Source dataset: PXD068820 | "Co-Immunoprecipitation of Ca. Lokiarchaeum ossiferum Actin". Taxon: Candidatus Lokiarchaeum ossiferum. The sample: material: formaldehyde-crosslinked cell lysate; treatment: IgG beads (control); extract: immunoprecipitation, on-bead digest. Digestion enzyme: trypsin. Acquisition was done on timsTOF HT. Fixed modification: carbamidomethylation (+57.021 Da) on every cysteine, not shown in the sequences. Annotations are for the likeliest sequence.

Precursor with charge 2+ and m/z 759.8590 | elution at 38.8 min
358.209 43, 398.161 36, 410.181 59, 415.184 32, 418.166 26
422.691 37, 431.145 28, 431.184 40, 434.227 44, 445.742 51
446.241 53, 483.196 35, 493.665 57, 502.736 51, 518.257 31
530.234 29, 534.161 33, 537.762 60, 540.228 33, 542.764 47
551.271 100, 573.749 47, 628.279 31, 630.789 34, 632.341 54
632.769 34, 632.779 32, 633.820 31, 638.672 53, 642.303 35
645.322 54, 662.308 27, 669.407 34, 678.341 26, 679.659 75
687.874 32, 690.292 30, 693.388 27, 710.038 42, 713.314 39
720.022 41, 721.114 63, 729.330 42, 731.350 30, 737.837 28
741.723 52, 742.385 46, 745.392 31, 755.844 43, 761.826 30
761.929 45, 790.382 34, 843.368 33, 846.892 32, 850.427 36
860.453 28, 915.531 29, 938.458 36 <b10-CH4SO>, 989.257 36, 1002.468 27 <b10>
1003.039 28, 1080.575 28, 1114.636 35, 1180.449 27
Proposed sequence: AAQM(+15.99)AAELAEVGEVN
Probability correct: 60%